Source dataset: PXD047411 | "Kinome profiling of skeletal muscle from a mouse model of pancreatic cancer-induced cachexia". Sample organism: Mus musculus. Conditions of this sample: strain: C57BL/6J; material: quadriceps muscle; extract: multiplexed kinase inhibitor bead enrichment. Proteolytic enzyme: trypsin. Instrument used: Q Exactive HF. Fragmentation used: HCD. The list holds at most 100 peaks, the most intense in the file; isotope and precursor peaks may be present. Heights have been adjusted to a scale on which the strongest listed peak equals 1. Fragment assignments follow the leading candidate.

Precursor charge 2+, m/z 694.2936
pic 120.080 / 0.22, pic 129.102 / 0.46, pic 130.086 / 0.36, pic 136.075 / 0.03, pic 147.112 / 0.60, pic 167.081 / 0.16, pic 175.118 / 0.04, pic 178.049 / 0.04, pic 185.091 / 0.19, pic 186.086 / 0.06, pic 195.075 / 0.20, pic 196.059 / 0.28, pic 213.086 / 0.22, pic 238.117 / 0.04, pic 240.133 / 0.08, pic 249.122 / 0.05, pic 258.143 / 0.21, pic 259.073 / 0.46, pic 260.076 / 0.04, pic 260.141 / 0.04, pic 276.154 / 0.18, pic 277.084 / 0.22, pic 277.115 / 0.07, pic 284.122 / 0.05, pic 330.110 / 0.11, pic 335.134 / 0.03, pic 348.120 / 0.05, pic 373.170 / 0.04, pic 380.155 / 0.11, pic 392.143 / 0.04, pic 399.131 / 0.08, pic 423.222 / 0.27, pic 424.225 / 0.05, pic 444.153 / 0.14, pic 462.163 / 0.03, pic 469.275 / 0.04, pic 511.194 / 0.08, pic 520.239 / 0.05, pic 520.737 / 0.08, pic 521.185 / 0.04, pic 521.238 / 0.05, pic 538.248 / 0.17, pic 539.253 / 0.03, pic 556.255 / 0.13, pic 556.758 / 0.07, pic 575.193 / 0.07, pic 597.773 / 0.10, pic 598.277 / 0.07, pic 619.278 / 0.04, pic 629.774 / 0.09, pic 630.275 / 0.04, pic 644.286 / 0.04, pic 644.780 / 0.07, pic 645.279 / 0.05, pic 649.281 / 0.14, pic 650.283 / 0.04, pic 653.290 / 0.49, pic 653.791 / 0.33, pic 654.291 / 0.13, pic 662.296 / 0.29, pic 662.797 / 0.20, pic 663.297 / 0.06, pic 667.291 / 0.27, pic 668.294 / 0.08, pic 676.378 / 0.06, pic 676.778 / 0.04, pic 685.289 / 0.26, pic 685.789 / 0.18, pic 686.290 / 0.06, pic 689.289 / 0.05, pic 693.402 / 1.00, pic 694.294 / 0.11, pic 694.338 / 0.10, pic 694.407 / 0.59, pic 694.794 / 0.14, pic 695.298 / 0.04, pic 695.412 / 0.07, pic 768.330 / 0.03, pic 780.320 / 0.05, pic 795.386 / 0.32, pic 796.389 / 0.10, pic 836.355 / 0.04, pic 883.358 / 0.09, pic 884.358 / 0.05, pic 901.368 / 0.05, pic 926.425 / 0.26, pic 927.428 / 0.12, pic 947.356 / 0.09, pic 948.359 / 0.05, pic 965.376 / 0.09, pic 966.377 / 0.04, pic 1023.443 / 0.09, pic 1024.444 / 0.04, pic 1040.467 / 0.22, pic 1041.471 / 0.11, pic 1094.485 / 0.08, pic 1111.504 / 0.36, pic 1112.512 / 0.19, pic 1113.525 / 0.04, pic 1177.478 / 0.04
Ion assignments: 147.112 = y1; 276.154 = y2; 423.222 = y3; 538.248 = y4; 667.291 = y5; 795.386 = y6; 926.425 = y7; 1040.467 = y8; 520.737 = y8++; 1111.504 = y9; 556.255 = y9++; 629.774 = y10++; 277.084 = b2; 348.120 = b3; 462.163 = b4; 129.102 = y1-H2O; 130.086 = y1-NH3; 258.143 = y2-H2O; 520.239 = y4-H2O; 649.281 = y5-H2O; 1023.443 = y8-NH3; 1094.485 = y9-NH3; 597.773 = y10-CH4SO++; 213.086 = b2-CH4SO; 259.073 = b2-H2O; 284.122 = b3-CH4SO; 330.110 = b3-H2O; 444.153 = b4-H2O; 575.193 = b5-H2O; 901.368 = b8-CH4SO; 947.356 = b8-H2O; 1177.478 = b10-CH4SO; 662.296 = prec-CH4SO++; 685.289 = prec-H2O++; 694.294 = prec++; 186.086 = internal AN; 249.122 = internal FE-CO; 260.141 = internal MK; 277.115 = internal FE; 373.170 = internal KED; 392.143 = internal EDF; 521.185 = internal EDFE; 120.080 = imm(F); 260.076 = b2-H2O iso1; 424.225 = y3 iso1; 521.238 = y8++ iso1; 539.253 = y4 iso1; 556.758 = y9++ iso1; 598.277 = y10-CH4SO++ iso1; 630.275 = y10++ iso1; 650.283 = y5-H2O iso1; 662.797 = prec-CH4SO++ iso1; 663.297 = prec-CH4SO++ iso2; 668.294 = y5 iso1; 685.789 = prec-H2O++ iso1; 686.290 = prec-H2O++ iso2; 694.794 = prec++ iso1; 695.298 = prec++ iso2; 796.389 = y6 iso1; 927.428 = y7 iso1; 948.359 = b8-H2O iso1; 1024.444 = y8-NH3 iso1; 1041.471 = y8 iso1; 1112.512 = y9 iso1; 1113.525 = y9 iso2
Call: EM(+15.99)ANMKEDFEK
Certainty: confident
Calculated mass: 1386.5796 Da
Mass error: -5.0 ppm
Explained intensity: 65%
Backbone bonds with an ion: 10 of 10
From protein: Myosin-4 (Myh4, Q5SX39)
Residues: 852-862
Order not fixed by the main ion series: none